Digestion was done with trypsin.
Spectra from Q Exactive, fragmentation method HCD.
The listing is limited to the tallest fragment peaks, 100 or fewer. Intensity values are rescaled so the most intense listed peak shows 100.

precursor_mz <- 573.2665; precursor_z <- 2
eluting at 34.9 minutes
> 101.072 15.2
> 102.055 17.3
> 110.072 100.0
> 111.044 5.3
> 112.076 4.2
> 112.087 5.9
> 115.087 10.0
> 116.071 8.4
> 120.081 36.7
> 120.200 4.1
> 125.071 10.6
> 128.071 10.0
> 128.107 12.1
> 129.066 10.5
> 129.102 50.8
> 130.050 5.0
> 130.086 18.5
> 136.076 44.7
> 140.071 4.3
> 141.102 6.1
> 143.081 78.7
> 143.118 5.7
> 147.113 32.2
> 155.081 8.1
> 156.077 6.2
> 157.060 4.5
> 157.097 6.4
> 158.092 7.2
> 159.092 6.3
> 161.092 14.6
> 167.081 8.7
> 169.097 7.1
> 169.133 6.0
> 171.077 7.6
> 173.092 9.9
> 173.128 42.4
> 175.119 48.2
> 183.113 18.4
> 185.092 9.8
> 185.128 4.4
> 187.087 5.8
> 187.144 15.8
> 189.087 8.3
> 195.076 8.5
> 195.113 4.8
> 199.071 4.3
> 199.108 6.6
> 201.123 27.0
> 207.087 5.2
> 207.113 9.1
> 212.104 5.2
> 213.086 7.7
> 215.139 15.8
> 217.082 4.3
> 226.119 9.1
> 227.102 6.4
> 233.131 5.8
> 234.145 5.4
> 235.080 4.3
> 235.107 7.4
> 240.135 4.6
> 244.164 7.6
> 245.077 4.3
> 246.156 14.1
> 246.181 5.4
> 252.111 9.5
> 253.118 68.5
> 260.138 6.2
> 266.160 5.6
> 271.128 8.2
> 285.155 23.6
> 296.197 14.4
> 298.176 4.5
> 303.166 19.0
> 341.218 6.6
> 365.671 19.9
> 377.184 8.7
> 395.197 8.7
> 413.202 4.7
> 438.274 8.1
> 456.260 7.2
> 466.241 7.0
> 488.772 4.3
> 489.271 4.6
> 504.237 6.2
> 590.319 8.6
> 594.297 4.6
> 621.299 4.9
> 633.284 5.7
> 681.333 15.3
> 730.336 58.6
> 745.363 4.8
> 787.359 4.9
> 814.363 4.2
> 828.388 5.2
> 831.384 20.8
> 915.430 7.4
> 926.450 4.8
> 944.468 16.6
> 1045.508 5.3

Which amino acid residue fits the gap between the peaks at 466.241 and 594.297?
Peak-to-peak difference 128.056; matches glutamine (Q), residue mass 128.059.

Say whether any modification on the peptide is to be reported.
No, there is none to report.

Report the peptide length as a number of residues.
Its length is 10 residues.

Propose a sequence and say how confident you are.
- ETSFSQAYGR: 99%

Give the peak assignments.
immonium Q 101.072; a1 102.055; immonium R-NH3 112.087; immonium F 120.081; immonium Y 136.076; y1-NH3 158.092; y1 175.119; b2-H2O 213.086; y3 395.197; y4 466.241; y5 594.297; y6 681.333; y7 828.388; y8 915.430

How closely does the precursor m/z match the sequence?
Theoretical m/z 573.2647; mass error +3.1 ppm.